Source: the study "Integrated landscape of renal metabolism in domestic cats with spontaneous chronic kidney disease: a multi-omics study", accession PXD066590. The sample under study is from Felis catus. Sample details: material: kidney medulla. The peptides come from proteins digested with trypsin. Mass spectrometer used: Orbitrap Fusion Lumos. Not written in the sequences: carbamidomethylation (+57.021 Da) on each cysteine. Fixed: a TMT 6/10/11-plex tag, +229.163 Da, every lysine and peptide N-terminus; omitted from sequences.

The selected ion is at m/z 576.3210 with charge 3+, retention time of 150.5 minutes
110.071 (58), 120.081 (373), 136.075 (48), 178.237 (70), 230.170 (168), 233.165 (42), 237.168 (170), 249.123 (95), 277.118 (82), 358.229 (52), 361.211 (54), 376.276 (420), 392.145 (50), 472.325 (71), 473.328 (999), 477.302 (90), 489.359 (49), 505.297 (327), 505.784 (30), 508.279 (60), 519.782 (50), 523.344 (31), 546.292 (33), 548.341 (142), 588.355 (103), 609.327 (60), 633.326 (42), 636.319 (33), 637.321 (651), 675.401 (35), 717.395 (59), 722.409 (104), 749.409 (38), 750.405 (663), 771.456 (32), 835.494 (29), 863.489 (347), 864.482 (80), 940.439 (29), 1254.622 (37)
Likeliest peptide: MFEIIFEDPK
How sure: 99%
Elemental formula: C76[13C]8H129N13[15N]2O21S; Calculated mass: 1725.9417 Da; Intensity explained: 77%; Cleavages seen: 9 of 9; Protein: Glutamate--tRNA ligase (EPRS1, A0ABI7W2Q3); Order not fixed by the main ion series: none
Labelled peaks: 376.28 is y1 +K; 473.33 is y2 +P; 237.17 is y2²⁺; 588.36 is y3 +D; 717.40 is y4 +E; 361.21 is b1 +M; 508.28 is b2 +F; 637.32 is b3 +E; 750.41 is b4 +I; 863.49 is b5 +I; 1254.62 is b8 +FED; 609.33 is a3; 722.41 is a4; 835.49 is a5; 249.12 is internal FE-CO; 277.12 is internal FE; 392.15 is internal FED; 120.08 is immonium F; 230.17 is tag ion